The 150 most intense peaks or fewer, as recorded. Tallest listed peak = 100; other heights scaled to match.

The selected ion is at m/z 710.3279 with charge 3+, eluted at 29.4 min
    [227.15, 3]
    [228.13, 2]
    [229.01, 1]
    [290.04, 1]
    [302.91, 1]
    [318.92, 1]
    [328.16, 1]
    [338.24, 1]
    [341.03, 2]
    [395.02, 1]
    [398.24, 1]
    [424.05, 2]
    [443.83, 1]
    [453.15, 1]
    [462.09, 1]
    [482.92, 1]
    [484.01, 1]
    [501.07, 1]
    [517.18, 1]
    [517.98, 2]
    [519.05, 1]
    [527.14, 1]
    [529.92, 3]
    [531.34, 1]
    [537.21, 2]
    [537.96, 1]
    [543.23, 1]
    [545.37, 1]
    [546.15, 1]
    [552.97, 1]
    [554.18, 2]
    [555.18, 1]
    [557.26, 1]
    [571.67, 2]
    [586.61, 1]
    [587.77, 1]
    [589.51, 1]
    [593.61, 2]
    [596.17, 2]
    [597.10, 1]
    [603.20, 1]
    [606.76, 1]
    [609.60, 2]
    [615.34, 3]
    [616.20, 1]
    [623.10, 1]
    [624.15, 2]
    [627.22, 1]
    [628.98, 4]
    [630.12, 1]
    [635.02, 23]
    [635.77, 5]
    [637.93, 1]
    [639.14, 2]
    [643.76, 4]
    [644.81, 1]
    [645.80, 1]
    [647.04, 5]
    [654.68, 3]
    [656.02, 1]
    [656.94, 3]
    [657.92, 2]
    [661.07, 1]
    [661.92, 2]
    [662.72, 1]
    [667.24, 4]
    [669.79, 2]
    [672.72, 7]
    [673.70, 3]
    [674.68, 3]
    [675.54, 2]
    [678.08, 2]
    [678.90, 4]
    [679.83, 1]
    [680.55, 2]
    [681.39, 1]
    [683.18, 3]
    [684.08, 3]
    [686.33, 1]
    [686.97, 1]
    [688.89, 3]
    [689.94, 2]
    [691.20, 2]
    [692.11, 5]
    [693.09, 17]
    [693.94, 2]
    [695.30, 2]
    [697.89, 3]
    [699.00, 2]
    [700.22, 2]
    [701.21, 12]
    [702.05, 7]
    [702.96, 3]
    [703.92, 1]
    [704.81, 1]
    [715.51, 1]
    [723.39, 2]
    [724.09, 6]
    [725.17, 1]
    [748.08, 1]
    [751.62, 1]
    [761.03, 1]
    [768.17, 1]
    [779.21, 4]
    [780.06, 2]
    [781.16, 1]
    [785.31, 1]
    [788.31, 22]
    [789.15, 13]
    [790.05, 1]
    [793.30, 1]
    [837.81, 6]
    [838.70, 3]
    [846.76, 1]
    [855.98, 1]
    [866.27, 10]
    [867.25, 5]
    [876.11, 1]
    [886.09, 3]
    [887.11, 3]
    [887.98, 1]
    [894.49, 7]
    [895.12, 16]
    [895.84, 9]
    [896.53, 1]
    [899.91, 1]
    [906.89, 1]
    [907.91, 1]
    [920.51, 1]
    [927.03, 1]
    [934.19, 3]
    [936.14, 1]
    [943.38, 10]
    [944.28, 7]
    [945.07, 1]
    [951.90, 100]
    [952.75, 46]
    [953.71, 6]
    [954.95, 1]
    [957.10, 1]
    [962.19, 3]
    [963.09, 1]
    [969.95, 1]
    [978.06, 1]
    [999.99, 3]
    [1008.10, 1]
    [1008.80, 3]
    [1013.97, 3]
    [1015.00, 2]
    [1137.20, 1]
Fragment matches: y18++ = 951.90, y12-H2O++ or y18+++ = 635.02, y14++ = 788.31, y17++ = 895.12, y16++ = 866.27, y18-NH3++ or y18-H2O++ = 943.38, y12++ = 643.76, y11++ = 615.34, b2+ = 227.15
Top hit: IINGGVEC(+57.02)GGNGPDDRVEDR
Conf.: 99%
Modified residues: carbamidomethylation on C8 | Formula: C84H137N29O34S | Calculated monoisotopic mass: 2127.9603 Da | Error: +0.7 ppm | Intensity explained: 35% | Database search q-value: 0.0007 | Order not shown by the fragments: G5-V6, E7-C8, G10-R20

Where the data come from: Digestion of the proteins employed trypsin. Fragmentation by CID. Fragment masses are of low resolution, good to about 0.5 m/z.